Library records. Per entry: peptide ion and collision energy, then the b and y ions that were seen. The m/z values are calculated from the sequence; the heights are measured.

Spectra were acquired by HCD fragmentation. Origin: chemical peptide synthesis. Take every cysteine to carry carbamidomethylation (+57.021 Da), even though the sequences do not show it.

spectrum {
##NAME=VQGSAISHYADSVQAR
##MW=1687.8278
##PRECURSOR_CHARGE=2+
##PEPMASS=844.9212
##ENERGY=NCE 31
Product m/z|height|Annotation
175.119|130|y1
228.134|220|b2
246.156|60|y2
285.156|60|b3
372.188|60|b4
374.215|50|y3
443.225|100|b5
473.283|30|y4
523.754|110|y9^2+
556.309|30|b6
560.315|480|y5
567.270|130|y10^2+
623.812|90|y11^2+
643.341|20|b7
659.331|80|y12^2+
675.342|120|y6
702.847|70|y13^2+
722.347|50|b14^2+
731.358|320|y14^2+
746.379|390|y7
780.400|70|b8
795.387|130|y15^2+
909.442|560|y8
943.463|70|b9
1014.500|40|b10
1046.501|430|y9
1129.527|90|b11
1133.533|1000|y10
1246.617|250|y11
1317.655|140|y12
1404.687|50|y13
1443.686|30|b14
1461.708|380|y14
}

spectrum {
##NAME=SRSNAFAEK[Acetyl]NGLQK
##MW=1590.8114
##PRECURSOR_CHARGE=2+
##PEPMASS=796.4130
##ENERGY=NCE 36
Product m/z|height|Annotation
147.113|210|y1
275.171|190|y2
445.277|180|y4
516.253|210|b5
517.257|110|b9^2+
559.320|130|y5
602.789|480|b11^2+
663.321|550|b6
734.358|470|b7
863.401|1000|b8
1033.506|200|b9
1147.549|210|b10
1204.571|960|b11
1317.655|190|b12
}

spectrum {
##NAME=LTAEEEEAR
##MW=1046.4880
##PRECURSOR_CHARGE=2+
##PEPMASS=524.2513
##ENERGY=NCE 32
Product m/z|height|Annotation
175.119|70|y1
215.139|370|b2
246.156|190|y2
286.176|10|b3
375.199|110|y3
381.667|10|y6^2+
415.219|20|b4
417.185|20|y7^2+
467.709|30|y8^2+
504.241|190|y4
633.284|360|y5
762.326|360|y6
833.364|1000|y7
934.411|310|y8
}

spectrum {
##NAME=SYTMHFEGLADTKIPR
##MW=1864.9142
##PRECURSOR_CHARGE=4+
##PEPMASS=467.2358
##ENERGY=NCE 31
Product m/z|height|Annotation
175.119|264|y1
251.103|165|b2
257.179|143|y4^2+
272.172|583|y2
307.703|1000|y5^2+
352.150|99|b3
365.216|154|y6^2+
385.256|934|y3
400.735|143|y7^2+
457.277|77|y8^2+
461.917|824|y12^3+
485.788|264|y9^2+
505.598|154|y13^3+
513.351|319|y4
539.280|517|y14^3+
550.309|198|y10^2+
593.635|110|y15^3+
614.398|286|y5
623.843|461|y11^2+
692.373|472|y12^2+
729.425|319|y6
757.893|44|y13^2+
800.462|231|y7
953.382|22|b8
970.568|132|y9
1099.611|110|y10
1246.679|33|y11
}

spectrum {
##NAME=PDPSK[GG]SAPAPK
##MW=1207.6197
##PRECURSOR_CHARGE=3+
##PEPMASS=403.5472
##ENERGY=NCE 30
Product m/z|height|Annotation
147.113|90|y1
206.631|170|y4^2+
213.087|480|b2
244.166|1000|y2
310.140|20|b3
315.203|120|y3
320.158|10|b5^2+
363.674|10|b6^2+
397.172|70|b4
399.193|70|b7^2+
412.255|650|y4
450.251|10|y8^2+
483.293|100|y5
498.777|70|y9^2+
570.325|230|y6
639.310|20|b5
726.342|50|b6
797.379|20|b7
899.495|20|y8
}

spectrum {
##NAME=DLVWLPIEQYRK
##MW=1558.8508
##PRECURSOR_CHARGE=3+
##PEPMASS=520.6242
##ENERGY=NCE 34
Product m/z|height|Annotation
147.113|30|y1
229.118|480|b2
328.187|60|b3
418.735|20|y6^2+
466.277|20|y3
467.261|1000|y7^2+
514.266|10|b4
523.803|280|y8^2+
594.336|50|y4
616.843|90|y9^2+
666.377|40|y10^2+
723.378|110|y5
836.462|50|y6
933.515|450|y7
1046.599|40|y8
}